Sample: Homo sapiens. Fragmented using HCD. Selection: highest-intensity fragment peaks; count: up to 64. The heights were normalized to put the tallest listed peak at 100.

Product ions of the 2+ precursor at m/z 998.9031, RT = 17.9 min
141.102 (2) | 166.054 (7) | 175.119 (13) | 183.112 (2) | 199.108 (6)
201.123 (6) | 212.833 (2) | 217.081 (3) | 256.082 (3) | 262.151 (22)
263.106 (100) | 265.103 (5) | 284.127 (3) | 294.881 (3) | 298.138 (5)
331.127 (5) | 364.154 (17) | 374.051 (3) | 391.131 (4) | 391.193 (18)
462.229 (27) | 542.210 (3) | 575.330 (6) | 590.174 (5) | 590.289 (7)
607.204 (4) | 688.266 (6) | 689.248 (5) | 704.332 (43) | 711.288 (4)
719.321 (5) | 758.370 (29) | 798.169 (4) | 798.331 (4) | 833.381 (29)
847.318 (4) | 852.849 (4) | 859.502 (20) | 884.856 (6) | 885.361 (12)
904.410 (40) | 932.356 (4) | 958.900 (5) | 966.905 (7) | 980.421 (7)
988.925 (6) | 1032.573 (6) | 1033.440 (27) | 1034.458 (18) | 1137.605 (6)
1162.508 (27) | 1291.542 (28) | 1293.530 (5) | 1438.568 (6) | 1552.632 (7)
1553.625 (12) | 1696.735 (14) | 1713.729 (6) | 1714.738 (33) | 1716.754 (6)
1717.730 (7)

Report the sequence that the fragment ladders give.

The neutral mass is 1995.792 Da for the 2+ precursor at m/z 998.9031.

y ladder (C-terminus first), start = water + proton (19.018):
y1 175.119: +156.101 = R
y2 262.151: +87.032 = S
y3 391.193: +129.042 = E
y4 462.229: +71.036 = A
y5 590.289: +128.060 = Q
y6 704.332: +114.043 = N
y7 833.381: +129.049 = E
y8 904.410: +71.029 = A
y9 1033.440: +129.030 = E
y11 1291.542: +258.102 = perhaps E + E
y12 1438.568: +147.026 = M(+15.99)
Last y -> MH+ (whole peptide): 558.23 = an unassigned stretch

That gives [558.23 Da]M[+15.9949][258.102 Da]EAENQAESR; these steps do not settle the rest.

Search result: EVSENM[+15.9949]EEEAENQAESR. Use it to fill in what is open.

EVSEN accounts for the 558.23 gap (calc. 558.229).
EE accounts for the 258.102 gap (calc. 258.085).
Its calculated mass is 1995.796 Da, and the precursor gives 1995.792.

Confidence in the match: almost certain, 99%
Labelled peaks: y1 (175.119), a2 (201.123), int SE (217.081), y2 (262.151), b3-H2O (298.138), int SEN (331.127), int ENM[+15.9949] (391.131), y3 (391.193), y4 (462.229), b5-NH3 (542.210), y5 (590.289), b6-H2O (688.266), b6-NH3 (689.248), y6 (704.332), y12-NH3++ (711.288), y7 (833.381), y15-CH4SO++ (852.849), y15++ (884.856), y15++ iso1 (885.361), y8 (904.410), parent-CH4SO++ (966.905), y9 (1033.440), y10 (1162.508), y11 (1291.542), y12 (1438.568), y13 (1552.632), y13 iso1 (1553.625)